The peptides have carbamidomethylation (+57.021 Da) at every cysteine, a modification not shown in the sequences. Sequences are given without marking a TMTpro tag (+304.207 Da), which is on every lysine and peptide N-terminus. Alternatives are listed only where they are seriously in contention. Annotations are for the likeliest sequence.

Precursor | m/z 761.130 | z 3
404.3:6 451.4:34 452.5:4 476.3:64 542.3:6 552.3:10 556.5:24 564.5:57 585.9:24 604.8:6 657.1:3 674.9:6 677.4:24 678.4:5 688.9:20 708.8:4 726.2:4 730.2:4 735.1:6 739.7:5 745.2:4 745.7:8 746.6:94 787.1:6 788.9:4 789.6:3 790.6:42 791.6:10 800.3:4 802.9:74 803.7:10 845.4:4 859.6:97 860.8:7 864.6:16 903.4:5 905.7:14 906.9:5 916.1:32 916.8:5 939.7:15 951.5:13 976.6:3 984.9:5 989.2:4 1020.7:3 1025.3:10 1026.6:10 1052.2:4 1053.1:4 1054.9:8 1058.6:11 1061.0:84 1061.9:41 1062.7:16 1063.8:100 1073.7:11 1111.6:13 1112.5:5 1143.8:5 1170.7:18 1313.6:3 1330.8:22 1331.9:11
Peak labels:
y1 +K 451.4
y2 +I 564.5
y3 +I 677.4
y4 +L 790.6
y5 +D 905.7
y6 +A 976.6
y7 +P 1073.7
y8 +P 1170.7
y8²⁺ 585.9
y9 +C 1330.8
y11²⁺ +KD 939.7
b1 +V 404.3
b3 +KD 951.5
b3²⁺ 476.3
b4 +C 1111.6
b4²⁺ 556.5
b5²⁺ +P 604.8
b7²⁺ +PA 688.9
b8²⁺ +D 746.6
b9²⁺ +L 802.9
b10²⁺ +I 859.6
b11²⁺ +I 916.1
y1 M+1 452.5
y3 M+1 678.4
y4 M+1 791.6
y5 M+1 906.9
b4 M+1 1112.5
y9 M+1 1331.9
Putative peptide: VKDCPPADLIIK
P(correct): 0.99
Alternative assignments: -
From protein: Glutathione S-transferase theta-1 (Gstt1, Q64471)
Residues the ladder does not order: K2-D3

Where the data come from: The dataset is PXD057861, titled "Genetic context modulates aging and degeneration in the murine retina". The sample was taken from Mus musculus. Experimental condition: material: retina; mixed conditions: nine mouse strains at 4, 12 and 18 months, both sexes, plus pooled carrier channel. The protease used was trypsin. Instrument: Orbitrap Eclipse; fragmentation: CID. Expect fragment mass errors of up to 0.5 m/z.